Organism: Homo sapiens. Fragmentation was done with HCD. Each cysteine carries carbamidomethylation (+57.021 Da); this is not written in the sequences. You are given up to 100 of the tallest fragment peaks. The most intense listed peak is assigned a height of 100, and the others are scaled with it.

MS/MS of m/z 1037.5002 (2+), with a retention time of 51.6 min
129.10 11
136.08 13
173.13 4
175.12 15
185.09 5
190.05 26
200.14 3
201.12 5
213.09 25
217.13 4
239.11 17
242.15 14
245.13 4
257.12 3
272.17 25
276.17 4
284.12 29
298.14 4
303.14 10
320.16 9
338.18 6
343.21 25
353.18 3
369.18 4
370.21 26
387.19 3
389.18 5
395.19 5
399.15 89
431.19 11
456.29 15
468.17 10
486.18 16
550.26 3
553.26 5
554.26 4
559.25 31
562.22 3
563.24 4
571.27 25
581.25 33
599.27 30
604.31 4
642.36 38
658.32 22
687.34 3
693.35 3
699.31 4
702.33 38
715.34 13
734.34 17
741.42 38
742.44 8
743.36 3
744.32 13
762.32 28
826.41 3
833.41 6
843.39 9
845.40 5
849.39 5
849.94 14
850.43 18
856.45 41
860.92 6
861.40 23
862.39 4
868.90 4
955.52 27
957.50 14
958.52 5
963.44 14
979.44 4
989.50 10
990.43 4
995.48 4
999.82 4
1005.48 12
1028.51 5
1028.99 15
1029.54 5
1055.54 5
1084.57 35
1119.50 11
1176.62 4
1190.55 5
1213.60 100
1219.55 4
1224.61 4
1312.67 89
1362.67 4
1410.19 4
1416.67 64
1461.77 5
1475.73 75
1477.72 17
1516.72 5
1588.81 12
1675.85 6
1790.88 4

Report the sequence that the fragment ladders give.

The precursor is at m/z 1037.5002, its charge is 2+, and its neutral mass is 2072.986 Da.

The y ions, taken from the C-terminus, build up from water plus a proton (19.018):
y1 175.12: +156.10 = R
y2 272.17: +97.05 = P
y3 343.21: +71.04 = A
y4 456.29: +113.08 = L/I
y 642.36: +186.07 = possibly W, or A + D, or E + G
y 741.42: +99.06 = V
y 856.45: +115.03 = D
y 955.52: +99.07 = V
y 1084.57: +129.05 = E
y 1213.60: +129.03 = E
y 1312.67: +99.07 = V
y 1475.73: +163.06 = Y
y 1588.81: +113.08 = L/I
y 1675.85: +87.04 = S
y 1790.88: +115.03 = D
From the final y ion to the whole peptide (MH+): 283.11 = possibly P + W

b ions: N-terminus first, starting mass one proton (1.007):
b2 213.09: +212.08 = possibly D + P
b3 284.12: +71.03 = A
b4 399.15: +115.03 = D
b5 486.18: +87.03 = S
b6 599.27: +113.09 = L/I
b7 762.32: +163.05 = Y
b8 861.40: +99.08 = V
b9 990.43: +129.03 = E

Result: {212.08}ADSLYVEEVDV{186.07}LAPR, incomplete where a mass is shown. L is written for L/I.

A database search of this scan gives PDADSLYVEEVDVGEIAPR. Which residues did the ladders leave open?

Gap 212.08 -> PD (212.080)
Gap 186.07 -> GE (186.064)
Its calculated mass is 2072.990 Da, and the precursor gives 2072.986.

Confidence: firm, 99%
Peaks accounted for:
mz,ion
136.08,imm(Y)
173.13,int. SL-CO
175.12,y1
185.09,a2
201.12,int. SL
213.09,b2
272.17,y2
284.12,b3
343.21,y3
387.19,int. ADSL
399.15,b4
456.29,y4
468.17,b5-H2O
486.18,b5
571.27,a6
581.25,b6-H2O
599.27,b6
642.36,y6
734.34,a7
741.42,y7
744.32,b7-H2O
762.32,b7
843.39,b8-H2O
856.45,y8
861.40,b8
955.52,y9
990.43,b9
1028.99,precursor-NH3++
1084.57,y10
1213.60,y11
1312.67,y12
1475.73,y13
1588.81,y14
1675.85,y15
1790.88,y16